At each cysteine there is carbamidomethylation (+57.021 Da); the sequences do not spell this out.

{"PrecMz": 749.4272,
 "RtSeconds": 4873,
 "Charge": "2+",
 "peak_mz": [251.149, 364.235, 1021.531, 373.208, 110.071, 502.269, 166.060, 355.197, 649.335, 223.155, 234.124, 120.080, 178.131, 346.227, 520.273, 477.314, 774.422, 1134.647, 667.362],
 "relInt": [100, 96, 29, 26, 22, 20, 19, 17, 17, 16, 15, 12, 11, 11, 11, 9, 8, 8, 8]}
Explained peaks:
110.07	imm(H)
120.08	imm(F)
223.16	a2
251.15	b2
346.23	b3-H2O
355.20	y3-H2O
364.24	b3
373.21	y3
477.31	b4
502.27	y4-H2O
520.27	y4
649.34	y5-H2O
667.36	b12-H2O(2+)
1021.53	y9
Top candidate: LHLIPSGIFFPEK, probability 90%
Modifications: none | Elemental formula: C74H112N16O17 | Precursor error: +0.5 ppm | Bonds covered: 5 of 12 | Protein match: Adenylosuccinate synthetase (purA, Q04N48) | Residues: 52-64 | Species: Streptococcus pneumoniae | Observed mass: 1496.840 Da

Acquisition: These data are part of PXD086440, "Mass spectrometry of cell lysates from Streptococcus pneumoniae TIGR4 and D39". The study's record names Streptococcus pneumoniae TIGR4 and Streptococcus pneumoniae D39. Enzyme: trypsin. Acquisition was done on Q Exactive HF.